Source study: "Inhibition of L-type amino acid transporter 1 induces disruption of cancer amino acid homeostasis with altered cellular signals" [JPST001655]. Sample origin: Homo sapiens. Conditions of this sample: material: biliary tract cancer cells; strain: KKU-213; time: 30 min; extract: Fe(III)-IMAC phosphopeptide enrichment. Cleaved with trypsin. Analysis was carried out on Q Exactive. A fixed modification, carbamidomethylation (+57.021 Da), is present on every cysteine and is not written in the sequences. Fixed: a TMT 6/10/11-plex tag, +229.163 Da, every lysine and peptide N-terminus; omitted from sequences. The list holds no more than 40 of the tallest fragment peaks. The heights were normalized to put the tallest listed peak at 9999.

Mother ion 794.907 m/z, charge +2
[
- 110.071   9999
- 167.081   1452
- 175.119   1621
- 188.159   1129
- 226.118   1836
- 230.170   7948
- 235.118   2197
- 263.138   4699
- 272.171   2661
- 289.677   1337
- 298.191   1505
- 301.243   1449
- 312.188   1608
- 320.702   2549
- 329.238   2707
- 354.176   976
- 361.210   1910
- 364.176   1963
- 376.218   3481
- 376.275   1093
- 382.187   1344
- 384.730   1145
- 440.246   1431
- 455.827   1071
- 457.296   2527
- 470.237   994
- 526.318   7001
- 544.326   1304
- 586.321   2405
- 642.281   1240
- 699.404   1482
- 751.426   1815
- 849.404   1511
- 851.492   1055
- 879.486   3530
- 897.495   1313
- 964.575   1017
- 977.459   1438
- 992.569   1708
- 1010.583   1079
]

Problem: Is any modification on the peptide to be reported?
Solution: Yes, the peptide has phosphorylation on S3.

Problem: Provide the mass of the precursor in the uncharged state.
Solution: The m/z less the proton mass (1.00728), all multiplied by 2, is 1587.799 Da.

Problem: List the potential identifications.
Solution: VQS(+79.97)PQQIVHPF
Assignment confidence: 99%

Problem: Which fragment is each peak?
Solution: 110.071: immonium H | 226.118: internal PQ | 230.170: tag ion | 235.118: internal HP | 263.138: y2 | 301.243: a1 | 329.238: b1 | 354.176: internal PQQ | 382.187: y3-H2O | 457.296: b2 | 526.318: b3-H3PO4 | 751.426: b5-H3PO4 | 849.404: b5 | 879.486: b6-H3PO4 | 977.459: b6 | 992.569: b7-H3PO4